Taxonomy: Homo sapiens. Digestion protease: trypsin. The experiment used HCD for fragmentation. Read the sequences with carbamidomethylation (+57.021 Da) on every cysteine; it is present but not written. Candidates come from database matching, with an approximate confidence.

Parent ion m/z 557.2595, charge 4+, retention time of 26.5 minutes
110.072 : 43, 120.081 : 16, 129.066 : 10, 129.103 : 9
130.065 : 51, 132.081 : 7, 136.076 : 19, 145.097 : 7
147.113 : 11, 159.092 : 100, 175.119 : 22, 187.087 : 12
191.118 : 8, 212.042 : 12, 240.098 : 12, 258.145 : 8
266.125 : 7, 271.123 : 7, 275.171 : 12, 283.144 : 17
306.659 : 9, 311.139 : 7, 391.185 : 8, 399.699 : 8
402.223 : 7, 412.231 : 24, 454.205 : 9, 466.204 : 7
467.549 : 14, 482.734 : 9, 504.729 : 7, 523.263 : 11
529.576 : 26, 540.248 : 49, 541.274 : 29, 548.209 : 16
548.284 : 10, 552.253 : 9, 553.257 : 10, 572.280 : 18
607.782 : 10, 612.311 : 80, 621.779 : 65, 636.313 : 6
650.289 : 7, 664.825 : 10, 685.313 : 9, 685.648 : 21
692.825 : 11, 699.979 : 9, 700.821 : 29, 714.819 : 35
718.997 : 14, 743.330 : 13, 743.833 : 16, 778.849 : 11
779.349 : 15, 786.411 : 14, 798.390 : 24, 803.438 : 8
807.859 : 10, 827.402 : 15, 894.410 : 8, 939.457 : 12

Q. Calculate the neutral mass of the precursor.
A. M = (m/z − 1.00728) × 4 = 2225.009 Da.

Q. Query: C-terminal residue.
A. Lysine (K)

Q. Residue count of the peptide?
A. The peptide is 18 residues long.

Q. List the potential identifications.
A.
- ATNREPSAHDYWWAEHQK [firm, 99%]

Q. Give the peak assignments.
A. imm. H = 110.072 | y1-H2O = 129.103 | imm. Y = 136.076 | a2 = 145.097 | y1 = 147.113 | imm. W = 159.092 | y2-NH3 = 258.145 | int. HQ = 266.125 | y2 = 275.171 | y5 2+ = 306.659 | y6-NH3 2+ = 391.185 | y6 2+ = 399.699 | y3 = 412.231 | int. AEHQ = 466.204 | b9 2+ = 482.734 | y4-H2O = 523.263 | b10 2+ = 540.248 | y4 = 541.274 | y13 3+ = 552.253 | b5 = 572.280 | y5 = 612.311 | b11 2+ = 621.779 | y16 3+ = 685.313 | y16 3+ isotope = 685.648 | b12 2+ = 714.819 | y17 3+ = 718.997 | y12 2+ = 779.349 | y6 = 798.390 | b13 2+ = 807.859 | b8 = 827.402

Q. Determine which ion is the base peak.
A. The peak at m/z 159.092 comes from imm. W, that is, the immonium ion of tryptophan.

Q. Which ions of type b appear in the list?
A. b5, b8, b9, b10, b11, b12 and b13.